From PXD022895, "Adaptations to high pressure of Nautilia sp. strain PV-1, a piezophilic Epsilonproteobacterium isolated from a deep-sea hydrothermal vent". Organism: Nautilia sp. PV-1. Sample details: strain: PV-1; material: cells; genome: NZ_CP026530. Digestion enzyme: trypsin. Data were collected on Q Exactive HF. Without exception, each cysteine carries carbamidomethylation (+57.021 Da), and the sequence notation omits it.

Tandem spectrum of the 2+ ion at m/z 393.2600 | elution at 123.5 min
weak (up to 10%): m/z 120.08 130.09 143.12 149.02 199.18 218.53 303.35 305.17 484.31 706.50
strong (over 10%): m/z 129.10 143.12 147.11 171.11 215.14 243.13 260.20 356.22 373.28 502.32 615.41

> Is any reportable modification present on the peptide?
Negative.

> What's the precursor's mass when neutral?
Subtract 1.00728 from the m/z and multiply the result by 2: 784.505 Da.

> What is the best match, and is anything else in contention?
GLIELLK
Match confidence: 99%

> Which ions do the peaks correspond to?
143.12 = a2; 243.13 = int IE; 615.41 = y5; 356.22 = int LIE; 502.32 = y4; 147.11 = y1; 260.20 = y2; 171.11 = b2; 215.14 = int IE-CO; 373.28 = y3; 129.10 = y1-H2O; 130.09 = y1-NH3; 484.31 = y4-H2O